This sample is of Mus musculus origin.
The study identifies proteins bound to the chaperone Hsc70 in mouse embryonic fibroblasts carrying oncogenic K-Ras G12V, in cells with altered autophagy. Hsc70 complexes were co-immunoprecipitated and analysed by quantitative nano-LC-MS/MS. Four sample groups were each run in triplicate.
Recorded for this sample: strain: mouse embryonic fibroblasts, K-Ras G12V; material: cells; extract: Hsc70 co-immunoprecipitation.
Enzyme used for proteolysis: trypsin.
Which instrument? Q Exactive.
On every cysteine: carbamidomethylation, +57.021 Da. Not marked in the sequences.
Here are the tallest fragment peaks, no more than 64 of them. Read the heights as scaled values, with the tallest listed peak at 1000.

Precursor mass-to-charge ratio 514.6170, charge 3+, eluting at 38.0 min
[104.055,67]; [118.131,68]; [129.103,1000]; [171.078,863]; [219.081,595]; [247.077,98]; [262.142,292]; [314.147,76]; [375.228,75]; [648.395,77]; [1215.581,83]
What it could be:
1. DMANQVKAPLVLKD | uncertain, 60%
Peak identities:
  219.081 a2
  262.142 y2
  247.077 b2
  648.395 y12^2
  314.147 int ANQ
  375.228 y3
  104.055 imm(M)